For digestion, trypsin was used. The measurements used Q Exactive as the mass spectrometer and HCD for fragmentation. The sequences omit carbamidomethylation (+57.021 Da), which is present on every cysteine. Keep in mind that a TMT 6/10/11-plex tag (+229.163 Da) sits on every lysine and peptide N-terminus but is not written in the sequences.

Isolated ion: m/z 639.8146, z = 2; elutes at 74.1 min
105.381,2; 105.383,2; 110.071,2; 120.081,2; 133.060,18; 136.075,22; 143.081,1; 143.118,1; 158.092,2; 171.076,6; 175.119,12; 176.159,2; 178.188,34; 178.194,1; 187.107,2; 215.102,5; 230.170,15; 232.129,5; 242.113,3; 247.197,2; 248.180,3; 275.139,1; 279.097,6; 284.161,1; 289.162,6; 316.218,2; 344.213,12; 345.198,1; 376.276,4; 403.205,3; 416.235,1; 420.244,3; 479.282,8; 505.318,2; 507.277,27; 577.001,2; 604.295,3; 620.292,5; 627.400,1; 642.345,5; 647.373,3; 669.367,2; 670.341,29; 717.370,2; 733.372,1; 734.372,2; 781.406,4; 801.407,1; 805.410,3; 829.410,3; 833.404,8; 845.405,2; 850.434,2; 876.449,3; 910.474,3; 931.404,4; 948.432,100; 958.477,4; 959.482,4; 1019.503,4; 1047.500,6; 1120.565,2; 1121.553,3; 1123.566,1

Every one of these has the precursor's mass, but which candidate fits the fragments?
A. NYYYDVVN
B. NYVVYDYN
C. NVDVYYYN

A; NYYYDVVN. How many b and y ions does each candidate match? 8 for A, 3 for B and 2 for C.

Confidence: very strong
Assignments:
133.06 y1
136.08 imm. Y
215.10 y2-NH3
230.17 whole tag
232.13 y2
279.10 int(YD)
316.22 a1
344.21 b1
479.28 a2
507.28 b2
642.35 a3
670.34 b3
805.41 a4
833.40 b4
931.40 b5-NH3
948.43 b5
1019.50 a6
1047.50 b6